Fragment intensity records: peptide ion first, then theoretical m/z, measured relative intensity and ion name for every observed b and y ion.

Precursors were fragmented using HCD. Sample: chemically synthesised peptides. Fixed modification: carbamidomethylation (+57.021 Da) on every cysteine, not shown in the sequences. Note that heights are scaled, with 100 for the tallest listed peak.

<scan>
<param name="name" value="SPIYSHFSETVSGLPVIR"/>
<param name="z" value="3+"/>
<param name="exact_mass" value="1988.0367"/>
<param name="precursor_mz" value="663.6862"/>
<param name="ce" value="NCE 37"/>
<mz>175.119 185.092 242.666 288.203 298.176 387.271 461.239 484.324 575.264 597.408 654.430 685.330 741.462 832.399 840.530 919.431 941.578 1048.473 1070.620 1149.521 1157.652 1304.721</mz>
<intensity>24 21 12 5 19 3 4 79 3 4 37 4 100 8 15 4 10 8 4 4 14 4</intensity>
<label>"y1+" "b2+" "y4++" "y2+" "b3+" "y3+" "b4+" "y4+" "b10++" "y5+" "y6+" "b6+" "y7+" "b7+" "y8+" "b8+" "y9+" "b9+" "y10+" "b10+" "y11+" "y12+"</label>
</scan>

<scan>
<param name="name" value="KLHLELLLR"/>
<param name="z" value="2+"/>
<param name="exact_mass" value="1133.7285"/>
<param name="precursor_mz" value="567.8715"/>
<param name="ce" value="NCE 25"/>
<mz>175.119 242.186 288.203 379.245 401.287 447.282 492.329 503.824 514.371 621.372 643.414 756.498 893.557 960.624 1006.641</mz>
<intensity>9 7 3 13 2 100 6 36 7 4 15 24 21 5 10</intensity>
<label>"y1+" "b2+" "y2+" "b3+" "y3+" "y7++" "b4+" "y8++" "y4+" "b5+" "y5+" "y6+" "y7+" "b8+" "y8+"</label>
</scan>

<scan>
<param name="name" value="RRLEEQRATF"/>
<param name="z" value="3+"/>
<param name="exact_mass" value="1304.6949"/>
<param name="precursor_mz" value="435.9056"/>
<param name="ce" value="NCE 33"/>
<mz>157.108 166.086 213.650 267.134 278.172 342.693 406.722 484.773 494.272 570.815 575.304 622.331 751.373 812.437 880.416 993.500</mz>
<intensity>28 100 6 35 32 43 29 6 22 4 4 47 32 6 12 10</intensity>
<label>"b2++" "y1+" "b3++" "y2+" "b4++" "b5++" "b6++" "b7++" "y4+" "b9++" "y9++" "y5+" "y6+" "b6+" "y7+" "y8+"</label>
</scan>

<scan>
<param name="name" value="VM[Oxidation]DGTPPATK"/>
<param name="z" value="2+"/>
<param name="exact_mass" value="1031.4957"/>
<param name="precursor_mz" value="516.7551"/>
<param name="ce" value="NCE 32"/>
<mz>147.113 247.111 248.160 319.198 362.138 416.250 419.159 467.221 513.303 520.207 614.351 671.372 786.399 933.435</mz>
<intensity>7 22 9 4 9 12 2 17 100 3 8 27 89 11</intensity>
<label>"y1+" "b2+" "y2+" "y3+" "b3+" "y4+" "b4+" "y9++" "y5+" "b5+" "y6+" "y7+" "y8+" "y9+"</label>
</scan>

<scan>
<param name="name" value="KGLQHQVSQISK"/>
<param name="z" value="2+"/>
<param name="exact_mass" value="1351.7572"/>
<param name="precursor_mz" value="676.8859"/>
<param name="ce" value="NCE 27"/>
<mz>147.113 234.145 299.208 347.229 427.266 463.756 475.287 503.775 560.317 562.320 564.325 584.328 603.833 612.838 661.388 692.384 789.446 791.452 878.484 926.505 1006.543 1054.564 1119.627 1206.659 1224.670</mz>
<intensity>10 74 6 21 9 7 6 45 48 33 18 12 42 100 17 15 19 28 9 31 28 9 56 14 14</intensity>
<label>"y1+" "y2+" "b3+" "y3+" "b4+" "y8++" "y4+" "b9++" "b10++" "y5+" "b5+" "y10++" "b11++" "y11++" "y6+" "b6+" "y7+" "b7+" "b8+" "y8+" "b9+" "y9+" "b10+" "b11+" "y11+"</label>
</scan>